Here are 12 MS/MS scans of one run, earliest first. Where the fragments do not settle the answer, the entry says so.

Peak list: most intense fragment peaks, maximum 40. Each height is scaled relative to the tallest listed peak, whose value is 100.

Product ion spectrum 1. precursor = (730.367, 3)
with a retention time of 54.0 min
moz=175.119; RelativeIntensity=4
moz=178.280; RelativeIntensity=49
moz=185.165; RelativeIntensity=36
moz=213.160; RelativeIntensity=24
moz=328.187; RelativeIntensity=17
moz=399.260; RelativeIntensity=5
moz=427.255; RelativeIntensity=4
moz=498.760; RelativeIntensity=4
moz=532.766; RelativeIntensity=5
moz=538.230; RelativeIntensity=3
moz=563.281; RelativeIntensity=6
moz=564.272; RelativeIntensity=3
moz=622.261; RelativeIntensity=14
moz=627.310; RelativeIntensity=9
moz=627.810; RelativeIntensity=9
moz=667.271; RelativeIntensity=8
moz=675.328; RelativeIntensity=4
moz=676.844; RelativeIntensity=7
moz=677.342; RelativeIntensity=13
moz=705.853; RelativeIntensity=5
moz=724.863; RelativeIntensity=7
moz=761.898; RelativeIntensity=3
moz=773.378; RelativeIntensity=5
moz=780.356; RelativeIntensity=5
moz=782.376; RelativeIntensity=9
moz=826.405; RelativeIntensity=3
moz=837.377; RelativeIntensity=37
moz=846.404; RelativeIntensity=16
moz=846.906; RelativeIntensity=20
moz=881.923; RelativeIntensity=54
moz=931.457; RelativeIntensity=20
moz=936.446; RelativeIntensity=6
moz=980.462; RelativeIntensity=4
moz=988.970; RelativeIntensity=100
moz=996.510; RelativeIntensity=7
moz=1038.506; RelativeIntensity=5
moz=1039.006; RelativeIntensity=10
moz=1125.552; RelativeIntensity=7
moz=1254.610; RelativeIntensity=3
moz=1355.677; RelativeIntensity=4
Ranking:
1) LVDVAQDVIIRETDC[+71.0371]GTDR	probable, 90%
Fragment ions:
y1+: 175.119
y5+: 622.261
y11++: 675.328
y12++: 724.863
y13++: 782.376
y14++: 846.404
y15++: 881.923
y16++: 931.457
y17++: 988.970
y18++: 1038.506
b2+: 213.160
b3+: 328.187
b4+: 427.255
y17-NH3++: 980.462
a2+: 185.165
a4+: 399.260
y14++ 13C: 846.906
y18++ 13C: 1039.006

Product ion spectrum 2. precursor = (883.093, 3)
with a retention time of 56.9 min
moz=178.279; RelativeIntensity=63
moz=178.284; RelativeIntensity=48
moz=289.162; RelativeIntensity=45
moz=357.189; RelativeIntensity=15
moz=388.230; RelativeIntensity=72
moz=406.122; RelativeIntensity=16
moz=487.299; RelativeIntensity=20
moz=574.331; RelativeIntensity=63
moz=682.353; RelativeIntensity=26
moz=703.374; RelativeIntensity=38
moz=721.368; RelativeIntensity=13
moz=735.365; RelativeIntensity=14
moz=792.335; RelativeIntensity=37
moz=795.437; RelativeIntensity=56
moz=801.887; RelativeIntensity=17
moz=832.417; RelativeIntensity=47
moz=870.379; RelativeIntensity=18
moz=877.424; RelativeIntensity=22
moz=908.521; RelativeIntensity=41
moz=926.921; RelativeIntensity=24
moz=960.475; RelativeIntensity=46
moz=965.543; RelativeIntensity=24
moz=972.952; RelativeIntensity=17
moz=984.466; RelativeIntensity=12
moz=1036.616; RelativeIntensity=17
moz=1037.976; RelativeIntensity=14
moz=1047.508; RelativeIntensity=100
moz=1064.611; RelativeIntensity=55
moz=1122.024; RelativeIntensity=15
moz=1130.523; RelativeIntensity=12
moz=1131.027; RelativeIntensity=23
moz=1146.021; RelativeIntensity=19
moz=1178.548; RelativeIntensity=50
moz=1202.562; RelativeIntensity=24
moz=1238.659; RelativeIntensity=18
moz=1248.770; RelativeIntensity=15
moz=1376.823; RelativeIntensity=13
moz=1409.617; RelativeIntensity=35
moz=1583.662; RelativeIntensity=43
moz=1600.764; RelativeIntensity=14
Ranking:
1) KNNPDLILGVC[+71.0371]GC[+71.0371]MSQEESVVNR	probable, 90%
Fragment ions:
y2+: 289.162
y3+: 388.230
y4+: 487.299
y5+: 574.331
y6+: 703.374
y7+: 832.417
y8+: 960.475
y9+: 1047.508
y10+: 1178.548
y12+: 1409.617
y13+: 1583.662
y13++: 792.335
y15++: 870.379
y16++: 926.921
b3+: 357.189
b6+: 682.353
b7+: 795.437
b8+: 908.521
b9+: 965.543
b10+: 1064.611
b11+: 1238.659
b13++: 735.365
b14+: 1600.764
b17++: 972.952
b20++: 1130.523
a10+: 1036.616
prec-NH3+++: 877.424
int. C[+71.0371]GC[+71.0371]: 406.122
b20++ 13C: 1131.027

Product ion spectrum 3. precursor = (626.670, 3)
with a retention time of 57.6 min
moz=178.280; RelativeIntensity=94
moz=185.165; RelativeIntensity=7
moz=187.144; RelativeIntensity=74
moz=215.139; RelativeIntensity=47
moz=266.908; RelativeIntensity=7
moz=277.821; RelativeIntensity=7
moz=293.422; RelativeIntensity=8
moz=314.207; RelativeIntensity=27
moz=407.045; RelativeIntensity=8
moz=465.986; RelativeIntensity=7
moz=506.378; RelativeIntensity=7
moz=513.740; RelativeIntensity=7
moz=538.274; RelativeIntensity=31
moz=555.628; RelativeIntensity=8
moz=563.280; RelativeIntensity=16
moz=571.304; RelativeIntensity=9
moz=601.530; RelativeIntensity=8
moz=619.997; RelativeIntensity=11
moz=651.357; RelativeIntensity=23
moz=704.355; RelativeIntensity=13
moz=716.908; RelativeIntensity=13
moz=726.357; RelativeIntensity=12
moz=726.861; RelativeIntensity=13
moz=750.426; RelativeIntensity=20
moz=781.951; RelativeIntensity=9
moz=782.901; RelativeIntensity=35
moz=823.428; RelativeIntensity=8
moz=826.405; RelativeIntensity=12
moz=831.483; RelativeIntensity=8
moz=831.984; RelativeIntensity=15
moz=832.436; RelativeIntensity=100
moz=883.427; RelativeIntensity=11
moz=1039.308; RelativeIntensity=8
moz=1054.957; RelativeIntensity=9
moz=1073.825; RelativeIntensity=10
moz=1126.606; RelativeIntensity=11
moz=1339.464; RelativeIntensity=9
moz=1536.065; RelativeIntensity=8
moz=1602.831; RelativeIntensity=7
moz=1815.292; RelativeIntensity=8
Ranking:
1) TIVLDETDQLVLPEHR	probable, 90%
Molecular formula: C82H136N22O28
Backbone bonds with an ion: 6 of 15
Fragment ions:
y4+: 538.274
y5+: 651.357
y6+: 750.426
y12++: 726.357
y13++: 782.901
y14++: 832.436
b2+: 215.139
b3+: 314.207
y14-H2O++: 823.428
a2+: 187.144
y12++ 13C: 726.861

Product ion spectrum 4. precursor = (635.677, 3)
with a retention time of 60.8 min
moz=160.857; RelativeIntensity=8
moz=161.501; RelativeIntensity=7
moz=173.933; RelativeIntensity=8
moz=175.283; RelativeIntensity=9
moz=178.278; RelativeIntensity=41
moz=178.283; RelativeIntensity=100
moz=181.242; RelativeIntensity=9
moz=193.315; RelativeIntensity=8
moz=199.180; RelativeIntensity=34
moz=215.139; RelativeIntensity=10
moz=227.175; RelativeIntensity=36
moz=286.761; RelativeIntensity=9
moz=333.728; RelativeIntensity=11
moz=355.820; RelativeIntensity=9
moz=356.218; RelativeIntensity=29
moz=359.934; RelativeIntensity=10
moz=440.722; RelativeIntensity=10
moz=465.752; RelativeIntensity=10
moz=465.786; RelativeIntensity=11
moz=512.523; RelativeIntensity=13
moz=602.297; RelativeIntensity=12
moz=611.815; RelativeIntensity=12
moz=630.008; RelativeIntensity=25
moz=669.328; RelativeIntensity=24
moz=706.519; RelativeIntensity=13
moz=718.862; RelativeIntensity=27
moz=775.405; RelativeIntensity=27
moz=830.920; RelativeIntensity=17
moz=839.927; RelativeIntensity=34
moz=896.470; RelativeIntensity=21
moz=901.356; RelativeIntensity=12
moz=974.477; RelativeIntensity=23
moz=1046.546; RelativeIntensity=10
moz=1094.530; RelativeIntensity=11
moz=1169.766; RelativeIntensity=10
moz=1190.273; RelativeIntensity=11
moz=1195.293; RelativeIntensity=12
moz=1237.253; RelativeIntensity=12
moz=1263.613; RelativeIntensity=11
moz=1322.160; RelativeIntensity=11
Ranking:
1) ILEIVDKNTPM(ox)LEAFR	probable, 90%
Molecular formula: C85H141N21O26S
Backbone bonds with an ion: 7 of 15
Fragment ions:
y9+: 1094.530
y10++: 611.815
y11++: 669.328
y12++: 718.862
y13++: 775.405
y14++: 839.927
y15++: 896.470
b2+: 227.175
b3+: 356.218
y14-H2O++: 830.920
a2+: 199.180

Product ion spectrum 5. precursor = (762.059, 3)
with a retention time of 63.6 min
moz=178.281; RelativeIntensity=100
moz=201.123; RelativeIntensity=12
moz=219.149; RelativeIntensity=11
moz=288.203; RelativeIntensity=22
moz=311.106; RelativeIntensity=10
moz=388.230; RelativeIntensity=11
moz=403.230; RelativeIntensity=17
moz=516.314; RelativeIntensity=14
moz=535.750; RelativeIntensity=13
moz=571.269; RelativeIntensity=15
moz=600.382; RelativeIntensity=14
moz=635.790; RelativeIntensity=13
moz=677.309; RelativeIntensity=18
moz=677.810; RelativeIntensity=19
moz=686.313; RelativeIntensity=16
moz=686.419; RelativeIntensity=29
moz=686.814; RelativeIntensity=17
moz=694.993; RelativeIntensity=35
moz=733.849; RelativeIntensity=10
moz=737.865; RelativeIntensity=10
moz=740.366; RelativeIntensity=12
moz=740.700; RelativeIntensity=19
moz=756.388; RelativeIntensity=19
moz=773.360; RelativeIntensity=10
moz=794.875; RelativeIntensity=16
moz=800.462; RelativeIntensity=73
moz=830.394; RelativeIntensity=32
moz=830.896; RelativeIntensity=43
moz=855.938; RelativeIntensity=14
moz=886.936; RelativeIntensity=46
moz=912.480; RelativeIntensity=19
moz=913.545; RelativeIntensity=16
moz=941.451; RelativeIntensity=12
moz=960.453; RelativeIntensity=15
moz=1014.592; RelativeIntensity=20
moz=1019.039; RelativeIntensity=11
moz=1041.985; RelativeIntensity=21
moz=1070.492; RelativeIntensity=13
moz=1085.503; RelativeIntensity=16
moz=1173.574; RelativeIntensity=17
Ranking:
1) LASHSC[+71.0371]GTIEAETINGLIDLR	probable, 90%
Fragment ions:
y2+: 288.203
y3+: 403.230
y4+: 516.314
y6+: 686.419
y7+: 800.462
y8+: 913.545
y9+: 1014.592
b9+: 941.451
b10+: 1070.492
b10++: 535.750
b11++: 571.269
b12++: 635.790
b13++: 686.313
b13-H2O++: 677.309
b14-H2O++: 733.849
prec-NH3+++: 756.388
b13-H2O++ 13C: 677.810
b13++ 13C: 686.814

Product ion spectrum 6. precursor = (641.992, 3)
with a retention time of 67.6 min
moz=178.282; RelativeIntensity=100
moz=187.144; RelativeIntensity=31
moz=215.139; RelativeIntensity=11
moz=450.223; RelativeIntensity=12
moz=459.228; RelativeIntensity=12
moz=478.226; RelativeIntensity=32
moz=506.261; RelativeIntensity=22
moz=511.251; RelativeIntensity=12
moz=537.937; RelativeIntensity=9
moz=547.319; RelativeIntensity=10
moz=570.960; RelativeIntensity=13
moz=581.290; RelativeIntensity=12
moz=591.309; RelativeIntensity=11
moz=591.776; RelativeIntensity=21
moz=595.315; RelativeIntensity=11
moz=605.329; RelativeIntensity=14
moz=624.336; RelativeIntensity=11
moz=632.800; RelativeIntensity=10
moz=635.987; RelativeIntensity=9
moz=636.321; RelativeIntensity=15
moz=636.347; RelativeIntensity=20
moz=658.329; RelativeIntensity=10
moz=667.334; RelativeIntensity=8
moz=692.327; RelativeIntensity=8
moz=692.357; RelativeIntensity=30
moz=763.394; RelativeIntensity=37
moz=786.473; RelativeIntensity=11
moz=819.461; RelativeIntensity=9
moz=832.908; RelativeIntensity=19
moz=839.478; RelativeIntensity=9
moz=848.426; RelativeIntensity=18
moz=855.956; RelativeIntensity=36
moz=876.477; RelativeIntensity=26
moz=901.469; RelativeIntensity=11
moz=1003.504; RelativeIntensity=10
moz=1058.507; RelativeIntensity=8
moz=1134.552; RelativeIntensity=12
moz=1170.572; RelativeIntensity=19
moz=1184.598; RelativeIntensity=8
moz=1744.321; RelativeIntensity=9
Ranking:
1) GRMEILNSM(ox)LATLSESR	possible, 45%
2) GRM(ox)EILNSMLATLSESR	possible, 45%
Fragment ions (best match):
y4+: 478.226
y5+: 591.309
y6+: 692.357
y7+: 763.394
y8+: 876.477
b10++: 581.290
b12++: 667.334
b12-H2O++: 658.329
prec-H2O+++: 635.987
prec-NH3+++: 636.321

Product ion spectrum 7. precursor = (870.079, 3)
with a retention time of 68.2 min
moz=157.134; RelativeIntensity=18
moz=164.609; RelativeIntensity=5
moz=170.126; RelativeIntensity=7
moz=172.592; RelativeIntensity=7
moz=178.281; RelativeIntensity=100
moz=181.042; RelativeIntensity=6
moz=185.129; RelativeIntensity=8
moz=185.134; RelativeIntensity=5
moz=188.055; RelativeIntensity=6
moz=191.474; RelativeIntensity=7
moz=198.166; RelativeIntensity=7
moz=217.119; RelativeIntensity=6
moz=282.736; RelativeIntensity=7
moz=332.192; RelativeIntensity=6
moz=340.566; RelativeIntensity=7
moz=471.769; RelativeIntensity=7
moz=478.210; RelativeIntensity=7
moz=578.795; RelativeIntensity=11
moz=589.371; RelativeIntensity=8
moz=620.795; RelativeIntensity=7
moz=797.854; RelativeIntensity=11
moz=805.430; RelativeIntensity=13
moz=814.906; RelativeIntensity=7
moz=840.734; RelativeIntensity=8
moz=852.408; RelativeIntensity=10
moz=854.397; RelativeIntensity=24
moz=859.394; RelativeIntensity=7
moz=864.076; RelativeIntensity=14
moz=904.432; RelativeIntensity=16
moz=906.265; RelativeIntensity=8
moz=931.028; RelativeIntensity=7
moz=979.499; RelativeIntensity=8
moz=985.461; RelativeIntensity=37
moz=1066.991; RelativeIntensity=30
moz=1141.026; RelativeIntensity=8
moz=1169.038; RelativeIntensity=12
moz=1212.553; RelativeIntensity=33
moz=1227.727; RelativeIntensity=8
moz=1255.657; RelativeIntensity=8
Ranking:
1) ALSGFYYVLDESEDSDKVIQC[+71.0371]R	probable, 90%
Fragment ions:
y13++: 797.854
y14++: 854.397
y16++: 985.461
y17++: 1066.991
y19++: 1169.038
y20++: 1212.553
b2+: 185.129
a2+: 157.134
prec-H2O+++: 864.076

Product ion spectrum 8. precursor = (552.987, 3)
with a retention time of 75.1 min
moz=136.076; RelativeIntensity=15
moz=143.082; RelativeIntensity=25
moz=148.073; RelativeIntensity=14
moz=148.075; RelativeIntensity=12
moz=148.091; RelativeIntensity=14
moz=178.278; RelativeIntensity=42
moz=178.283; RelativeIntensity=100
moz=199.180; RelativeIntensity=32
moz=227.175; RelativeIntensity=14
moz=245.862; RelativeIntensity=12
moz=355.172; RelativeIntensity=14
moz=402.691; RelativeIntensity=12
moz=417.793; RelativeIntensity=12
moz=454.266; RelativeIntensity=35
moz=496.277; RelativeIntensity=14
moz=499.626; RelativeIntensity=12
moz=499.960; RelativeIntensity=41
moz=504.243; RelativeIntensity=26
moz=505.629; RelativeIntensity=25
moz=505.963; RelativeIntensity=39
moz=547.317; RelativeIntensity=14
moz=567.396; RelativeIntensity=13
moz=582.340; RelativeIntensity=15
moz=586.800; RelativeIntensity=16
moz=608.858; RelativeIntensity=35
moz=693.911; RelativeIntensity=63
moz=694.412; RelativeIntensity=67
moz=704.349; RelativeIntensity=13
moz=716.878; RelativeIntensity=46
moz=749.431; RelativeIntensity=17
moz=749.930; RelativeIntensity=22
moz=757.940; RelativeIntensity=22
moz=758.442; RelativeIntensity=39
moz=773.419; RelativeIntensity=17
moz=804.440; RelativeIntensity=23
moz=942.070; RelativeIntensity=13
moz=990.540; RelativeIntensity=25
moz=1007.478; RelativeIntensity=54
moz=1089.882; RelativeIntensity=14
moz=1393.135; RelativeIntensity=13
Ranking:
1) AAQGLLLSVFHLYPK	probable, 90%
Molecular formula: C80H125N19O19
Backbone bonds with an ion: 5 of 14
Fragment ions:
y6+: 804.440
y8+: 990.540
y10++: 608.858
y12++: 693.911
y13++: 757.940
y13+++: 505.629
b2+: 143.082
y13-NH3++: 749.431
prec-NH3+++: 547.317
Imm-Y: 136.076
y13+++ 13C: 505.963
y12++ 13C: 694.412
y13-NH3++ 13C: 749.930
y13++ 13C: 758.442

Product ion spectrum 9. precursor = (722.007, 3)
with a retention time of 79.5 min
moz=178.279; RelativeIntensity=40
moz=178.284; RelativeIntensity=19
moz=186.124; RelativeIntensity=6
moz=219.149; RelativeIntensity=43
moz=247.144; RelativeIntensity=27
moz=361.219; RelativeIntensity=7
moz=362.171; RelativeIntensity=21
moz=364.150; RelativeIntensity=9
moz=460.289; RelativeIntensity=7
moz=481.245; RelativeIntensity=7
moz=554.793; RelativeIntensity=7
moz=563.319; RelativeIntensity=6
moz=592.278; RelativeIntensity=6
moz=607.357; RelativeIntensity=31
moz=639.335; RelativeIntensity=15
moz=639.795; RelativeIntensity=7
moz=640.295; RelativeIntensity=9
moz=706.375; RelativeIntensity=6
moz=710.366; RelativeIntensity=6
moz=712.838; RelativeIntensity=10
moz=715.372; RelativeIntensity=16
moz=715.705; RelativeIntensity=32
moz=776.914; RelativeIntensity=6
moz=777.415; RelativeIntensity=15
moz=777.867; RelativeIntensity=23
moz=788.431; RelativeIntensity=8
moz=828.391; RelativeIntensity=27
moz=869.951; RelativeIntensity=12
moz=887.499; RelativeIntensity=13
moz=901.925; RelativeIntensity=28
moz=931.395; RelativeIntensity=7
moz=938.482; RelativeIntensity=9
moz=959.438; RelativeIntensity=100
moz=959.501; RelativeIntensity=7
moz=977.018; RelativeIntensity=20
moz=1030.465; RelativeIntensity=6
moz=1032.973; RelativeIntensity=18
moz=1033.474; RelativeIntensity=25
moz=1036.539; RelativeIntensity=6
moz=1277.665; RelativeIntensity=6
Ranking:
1) VFDFTIYTFVDHAEM(ox)NAK	probable, 90%
Molecular formula: C100H142N22O30S
Backbone bonds with an ion: 8 of 17
Fragment ions:
y8+: 931.395
y9+: 1030.465
y11++: 639.795
y13++: 777.867
y14++: 828.391
y15++: 901.925
y16++: 959.438
y17++: 1032.973
b2+: 247.144
b3+: 362.171
b5-H2O+: 592.278
a2+: 219.149
int. DFT: 364.150
y11++ 13C: 640.295
y17++ 13C: 1033.474

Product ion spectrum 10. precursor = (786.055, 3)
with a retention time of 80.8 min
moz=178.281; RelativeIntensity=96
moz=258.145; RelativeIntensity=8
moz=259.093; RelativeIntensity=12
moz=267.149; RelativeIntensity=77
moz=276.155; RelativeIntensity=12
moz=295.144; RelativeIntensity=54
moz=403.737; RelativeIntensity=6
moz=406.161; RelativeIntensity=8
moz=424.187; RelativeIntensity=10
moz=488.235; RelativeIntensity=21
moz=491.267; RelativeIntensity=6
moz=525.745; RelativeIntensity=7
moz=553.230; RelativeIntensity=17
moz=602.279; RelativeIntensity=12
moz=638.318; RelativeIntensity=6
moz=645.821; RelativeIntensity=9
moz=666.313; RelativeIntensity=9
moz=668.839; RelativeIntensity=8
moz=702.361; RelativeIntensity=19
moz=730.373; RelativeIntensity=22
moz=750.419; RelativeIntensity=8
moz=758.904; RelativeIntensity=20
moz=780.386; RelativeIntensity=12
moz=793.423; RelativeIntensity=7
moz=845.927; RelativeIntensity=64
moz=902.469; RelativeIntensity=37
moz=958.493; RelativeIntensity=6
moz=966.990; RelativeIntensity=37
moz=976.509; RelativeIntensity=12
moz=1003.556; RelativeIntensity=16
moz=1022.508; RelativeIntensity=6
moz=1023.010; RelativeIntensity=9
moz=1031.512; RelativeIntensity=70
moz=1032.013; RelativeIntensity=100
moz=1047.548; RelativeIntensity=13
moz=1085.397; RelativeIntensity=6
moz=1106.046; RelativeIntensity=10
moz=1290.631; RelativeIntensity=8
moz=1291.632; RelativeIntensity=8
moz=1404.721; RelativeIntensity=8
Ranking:
1) FFEEIC[+71.0371]LLDQAFVKNPDEK	probable, 90%
Fragment ions:
y2+: 276.155
y4+: 488.235
y5+: 602.279
y6+: 730.373
y8+: 976.509
y9+: 1047.548
y11+: 1290.631
y11++: 645.821
y12++: 702.361
y13++: 758.904
y14++: 845.927
y15++: 902.469
y16++: 966.990
y17++: 1031.512
b2+: 295.144
b3+: 424.187
b4+: 553.230
b5+: 666.313
y2-H2O+: 258.145
y8-H2O+: 958.493
y17-H2O++: 1022.508
a2+: 267.149
a5+: 638.318
prec-NH3+++: 780.386
int. EE: 259.093
int. FEE: 406.161
y17-H2O++ 13C: 1023.010
y17++ 13C: 1032.013
y11+ 13C: 1291.632

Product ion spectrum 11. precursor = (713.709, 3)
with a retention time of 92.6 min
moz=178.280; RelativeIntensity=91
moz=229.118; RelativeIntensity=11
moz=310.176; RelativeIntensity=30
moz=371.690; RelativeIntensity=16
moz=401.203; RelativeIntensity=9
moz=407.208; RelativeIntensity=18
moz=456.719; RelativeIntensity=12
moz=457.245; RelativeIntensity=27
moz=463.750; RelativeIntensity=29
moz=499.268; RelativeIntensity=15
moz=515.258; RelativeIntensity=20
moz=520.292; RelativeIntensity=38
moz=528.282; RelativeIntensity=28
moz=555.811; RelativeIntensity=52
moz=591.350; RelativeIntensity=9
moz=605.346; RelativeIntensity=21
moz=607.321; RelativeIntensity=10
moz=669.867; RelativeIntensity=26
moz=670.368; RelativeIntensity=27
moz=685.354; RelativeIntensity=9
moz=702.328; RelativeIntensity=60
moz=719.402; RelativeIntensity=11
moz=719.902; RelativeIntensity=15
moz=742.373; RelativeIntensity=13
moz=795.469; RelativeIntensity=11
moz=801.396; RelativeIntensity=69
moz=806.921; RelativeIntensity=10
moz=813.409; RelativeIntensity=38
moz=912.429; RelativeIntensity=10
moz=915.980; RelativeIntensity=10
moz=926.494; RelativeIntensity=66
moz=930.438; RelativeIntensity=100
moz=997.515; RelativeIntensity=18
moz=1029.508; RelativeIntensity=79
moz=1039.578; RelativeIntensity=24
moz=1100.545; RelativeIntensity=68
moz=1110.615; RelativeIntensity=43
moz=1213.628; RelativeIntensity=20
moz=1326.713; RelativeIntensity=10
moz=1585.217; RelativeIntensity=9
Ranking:
1) DKDAIQAALLAVEVC[+71.0371]AFYK	probable, 90%
Fragment ions:
y2+: 310.176
y3+: 457.245
y4+: 528.282
y5+: 702.328
y6+: 801.396
y6++: 401.203
y7+: 930.438
y8+: 1029.508
y8++: 515.258
y9+: 1100.545
y10+: 1213.628
y10++: 607.321
y11+: 1326.713
b7+: 742.373
b7++: 371.690
b8+: 813.409
b8++: 407.208
b9+: 926.494
b9++: 463.750
b10+: 1039.578
b10++: 520.292
b11+: 1110.615
b11++: 555.811
b12++: 605.346
b13++: 669.867
b14++: 719.402
y7-H2O+: 912.429
y7-H2O++: 456.719
int. VE: 229.118
b13++ 13C: 670.368
b14++ 13C: 719.902

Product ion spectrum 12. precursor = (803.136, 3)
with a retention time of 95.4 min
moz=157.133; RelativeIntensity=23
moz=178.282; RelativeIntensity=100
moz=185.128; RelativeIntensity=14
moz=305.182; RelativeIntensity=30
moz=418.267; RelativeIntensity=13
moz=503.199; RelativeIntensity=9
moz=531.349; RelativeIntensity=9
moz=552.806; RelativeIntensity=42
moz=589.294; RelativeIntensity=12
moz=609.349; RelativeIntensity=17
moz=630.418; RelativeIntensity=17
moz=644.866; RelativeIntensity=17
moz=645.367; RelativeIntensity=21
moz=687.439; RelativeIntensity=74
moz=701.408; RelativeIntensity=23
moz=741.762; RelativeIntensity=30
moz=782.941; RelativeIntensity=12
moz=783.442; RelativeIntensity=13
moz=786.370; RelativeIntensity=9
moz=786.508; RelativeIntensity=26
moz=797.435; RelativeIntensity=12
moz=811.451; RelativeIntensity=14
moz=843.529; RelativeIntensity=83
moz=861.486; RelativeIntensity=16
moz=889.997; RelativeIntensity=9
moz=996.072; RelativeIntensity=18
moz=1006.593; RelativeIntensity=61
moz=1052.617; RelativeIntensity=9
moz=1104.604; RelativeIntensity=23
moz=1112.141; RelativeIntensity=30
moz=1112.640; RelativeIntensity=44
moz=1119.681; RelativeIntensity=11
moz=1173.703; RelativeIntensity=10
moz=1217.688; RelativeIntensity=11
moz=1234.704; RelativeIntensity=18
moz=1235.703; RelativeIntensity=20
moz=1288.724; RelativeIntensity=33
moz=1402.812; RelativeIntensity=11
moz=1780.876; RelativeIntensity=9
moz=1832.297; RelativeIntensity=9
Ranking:
1) LAPTTAIHGVLVDIYGVGVLITGK	probable, 90%
Molecular formula: C112H187N27O31
Backbone bonds with an ion: 11 of 23
Fragment ions:
y3+: 305.182
y4+: 418.267
y5+: 531.349
y6+: 630.418
y7+: 687.439
y8+: 786.508
y9+: 843.529
y10+: 1006.593
y11+: 1119.681
y12+: 1234.704
y22++: 1112.141
y22+++: 741.762
b2+: 185.128
b12+: 1173.703
b13+: 1288.724
b13++: 644.866
b14++: 701.408
b15++: 782.941
b16++: 811.451
y12-NH3+: 1217.688
a2+: 157.133
b13++ 13C: 645.367
b15++ 13C: 783.442
y22++ 13C: 1112.640
y12+ 13C: 1235.703

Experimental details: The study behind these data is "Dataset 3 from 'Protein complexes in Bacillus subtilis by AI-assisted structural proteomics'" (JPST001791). Derived from Bacillus subtilis subsp. subtilis str. 168. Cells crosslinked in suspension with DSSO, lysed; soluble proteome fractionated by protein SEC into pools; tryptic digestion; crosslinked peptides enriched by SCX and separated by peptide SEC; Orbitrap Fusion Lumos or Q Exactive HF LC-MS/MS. Sample details: strain: 168; material: cells, soluble proteome; treatment: in-cell crosslinking with DSSO; extract: crosslinked peptides enriched by cation exchange and size exclusion chromatography. The protein sample was treated with trypsin for digestion. Spectra from Orbitrap Fusion Lumos.